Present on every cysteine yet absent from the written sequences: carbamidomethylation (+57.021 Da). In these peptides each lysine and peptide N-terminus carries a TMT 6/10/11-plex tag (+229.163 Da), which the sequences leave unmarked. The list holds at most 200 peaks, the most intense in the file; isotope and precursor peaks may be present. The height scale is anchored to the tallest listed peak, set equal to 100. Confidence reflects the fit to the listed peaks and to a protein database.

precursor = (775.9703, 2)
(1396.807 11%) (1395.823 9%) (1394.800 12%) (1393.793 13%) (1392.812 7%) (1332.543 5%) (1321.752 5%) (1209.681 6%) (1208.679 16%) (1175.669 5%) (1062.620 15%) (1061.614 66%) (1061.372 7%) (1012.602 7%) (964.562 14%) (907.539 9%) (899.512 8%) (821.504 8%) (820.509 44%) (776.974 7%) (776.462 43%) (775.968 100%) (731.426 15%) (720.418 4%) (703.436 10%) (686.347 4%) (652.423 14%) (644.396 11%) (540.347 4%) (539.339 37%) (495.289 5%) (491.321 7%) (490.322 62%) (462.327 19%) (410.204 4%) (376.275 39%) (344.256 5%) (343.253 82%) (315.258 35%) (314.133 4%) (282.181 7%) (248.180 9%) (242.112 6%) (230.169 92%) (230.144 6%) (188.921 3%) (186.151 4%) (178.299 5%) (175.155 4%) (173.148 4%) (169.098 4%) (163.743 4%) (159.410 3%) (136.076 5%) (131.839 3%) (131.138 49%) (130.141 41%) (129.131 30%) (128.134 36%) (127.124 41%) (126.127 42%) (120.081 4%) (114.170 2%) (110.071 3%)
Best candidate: LFPGSPAIYK
Est. probability: 0.99
Mods: only the fixed ones | Chemical formula: C70[13C]8H121N13[15N]2O17 | Calculated mass: 1549.9274 Da | Share of listed intensity explained: 84%
Ion assignments: 120.081 [imm F]; 126.127 [tag reporter]; 127.124 [tag reporter]; 128.134 [tag reporter]; 129.131 [tag reporter]; 130.141 [tag reporter]; 131.138 [tag reporter]; 136.076 [imm Y]; 169.098 [int. PA]; 230.169 [tag ion]; 242.112 [int. PGS]; 282.181 [int. PAI]; 315.258 [a1]; 343.253 [b1]; 344.256 [b1 isotope]; 376.275 [y1]; 410.204 [int. PGSPA]; 462.327 [a2]; 490.322 [b2]; 491.321 [b2 isotope]; 539.339 [y2]; 540.347 [y2 isotope]; 644.396 [b4]; 652.423 [y3]; 703.436 [a5]; 731.426 [b5]; 775.968 [p++]; 820.509 [y5]; 899.512 [b7]; 907.539 [y6]; 964.562 [y7]; 1012.602 [b8]; 1061.614 [y8]; 1062.620 [y8 isotope]; 1175.669 [b9]; 1208.679 [y9]; 1209.681 [y9 isotope]

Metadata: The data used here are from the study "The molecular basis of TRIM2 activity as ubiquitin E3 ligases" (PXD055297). The study's record names Homo sapiens and Mus musculus. Experimental condition: method: TMT isobaric labelling, high pH reversed-phase fractionation, nanoLC-MS/MS DDA; fraction: fraction 7. The proteins had been digested by trypsin. Acquired with HCD fragmentation.